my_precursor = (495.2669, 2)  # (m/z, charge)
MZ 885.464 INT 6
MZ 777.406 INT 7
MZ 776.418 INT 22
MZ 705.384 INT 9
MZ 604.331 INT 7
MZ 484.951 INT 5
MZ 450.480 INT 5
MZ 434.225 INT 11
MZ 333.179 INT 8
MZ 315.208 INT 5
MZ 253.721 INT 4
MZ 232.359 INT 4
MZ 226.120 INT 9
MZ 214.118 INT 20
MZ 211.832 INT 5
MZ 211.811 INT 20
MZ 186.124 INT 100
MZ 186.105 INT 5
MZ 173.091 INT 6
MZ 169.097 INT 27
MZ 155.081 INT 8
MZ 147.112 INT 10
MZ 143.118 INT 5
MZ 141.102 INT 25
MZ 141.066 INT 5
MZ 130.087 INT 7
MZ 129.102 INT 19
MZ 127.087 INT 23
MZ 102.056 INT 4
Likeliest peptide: NVATAVTGEK (0.99)
Elemental formula: C41H72N12O16
Monoisotopic mass: 988.5189 Da
Precursor mass error: +0.3 ppm
Share of listed intensity explained: 59%
Cleavages seen: 6 of 9
Neutral mass: 988.519 Da
Explained peaks: 147.112 y1, 333.179 y3, 434.225 y4, 604.331 y6, 705.384 y7, 776.418 y8, 214.118 b2, 129.102 y1-H2O, 130.087 y1-NH3, 186.124 a2, 155.081 int(AT-H2O), 173.091 int(AT), 102.056 imm. E

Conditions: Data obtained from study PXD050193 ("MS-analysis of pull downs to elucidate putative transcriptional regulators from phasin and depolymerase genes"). The sample comes from Cupriavidus necator H16. Conditions of this sample: strain: Re2058/pCB113 (derived from H16); material: promoter pull-down eluate from crude protein extract; medium: mineral salts medium with canola oil and urea; treatment: promoter DNA pull-down. Enzyme used for proteolysis: trypsin. The measurements were made on Q Exactive HF. Fragment m/z values are singly charged equivalents where a charge could be assigned, and as recorded otherwise.